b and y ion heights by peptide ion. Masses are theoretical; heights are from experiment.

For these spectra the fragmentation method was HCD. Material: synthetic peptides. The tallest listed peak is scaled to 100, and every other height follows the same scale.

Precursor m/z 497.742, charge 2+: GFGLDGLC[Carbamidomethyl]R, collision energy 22
790.388, 100% = y7
620.282, 97% = y5
505.255, 38% = y4
205.097, 36% = b2
262.119, 35% = b3
395.697, 17% = y7 2+
733.366, 16% = y6
375.203, 15% = b4
490.230, 11% = b5
469.232, 9% = y8 2+
335.150, 8% = y2
175.119, 4% = y1
367.187, 4% = y6 2+
448.234, 4% = y3
660.335, 2% = b7
310.645, 1% = y5 2+
820.366, 1% = b8

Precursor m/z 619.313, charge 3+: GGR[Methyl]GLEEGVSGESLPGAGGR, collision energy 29
514.273, 100% = y6
257.640, 26% = y6 2+
714.389, 24% = y8
869.448, 21% = b9
900.453, 19% = y10
770.379, 15% = b8
987.485, 14% = y11
627.357, 8% = y7
478.743, 7% = b10 2+
956.480, 7% = b10
417.220, 6% = y5
713.358, 6% = b7
584.315, 5% = b6
843.432, 5% = y9
1342.660, 5% = b14
435.227, 4% = b9 2+
507.254, 4% = b11 2+
571.775, 4% = b12 2+
615.291, 4% = b13 2+
1013.501, 4% = b11
1229.576, 4% = b13
385.693, 3% = b8 2+
1142.544, 3% = b12
289.162, 2% = y3

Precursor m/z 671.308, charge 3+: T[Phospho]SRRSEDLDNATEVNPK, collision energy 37
244.166, 100% = y2
147.113, 25% = y1
358.208, 9% = y3
457.277, 7% = y4
872.447, 7% = y8
1100.558, 6% = y10
794.384, 5% = y14 2+
687.367, 4% = y6